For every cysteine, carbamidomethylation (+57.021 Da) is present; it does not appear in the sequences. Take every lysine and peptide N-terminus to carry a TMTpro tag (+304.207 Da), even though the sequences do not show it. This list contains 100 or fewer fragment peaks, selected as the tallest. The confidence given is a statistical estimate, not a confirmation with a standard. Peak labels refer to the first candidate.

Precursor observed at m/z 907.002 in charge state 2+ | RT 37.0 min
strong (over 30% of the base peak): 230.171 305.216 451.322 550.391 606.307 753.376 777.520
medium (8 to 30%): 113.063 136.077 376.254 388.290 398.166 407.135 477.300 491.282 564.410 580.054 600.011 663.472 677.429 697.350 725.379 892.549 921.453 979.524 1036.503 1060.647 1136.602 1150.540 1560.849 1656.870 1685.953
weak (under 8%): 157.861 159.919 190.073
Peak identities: 451.32 -> y1+ +K; 564.41 -> y2+ +I; 663.47 -> y3+ +V; 606.31 -> b3+ +DGE; 1150.54 -> b8+; 305.22 -> cleaved tag
Match: DGEDDSNLVIK
ID confidence: 0.90
Chemical formula: C65[13C]14H131N15[15N]4O28; Theoretical neutral mass: 1811.9762 Da; Bond coverage: 4 of 10; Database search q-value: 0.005; Protein: PSME3-interacting protein (Psme3ip1, Q91WE2); Residues: 2-12; Taxon: Mus musculus; Observed mass: 1811.989 Da; Order taken from the database: D1-E3, D4-L8

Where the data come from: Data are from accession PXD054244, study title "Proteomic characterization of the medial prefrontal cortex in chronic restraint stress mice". Species of origin: Mus musculus. Recorded for this sample: material: medial prefrontal cortex. enzyme=trypsin. Instrument used: Orbitrap Fusion Lumos.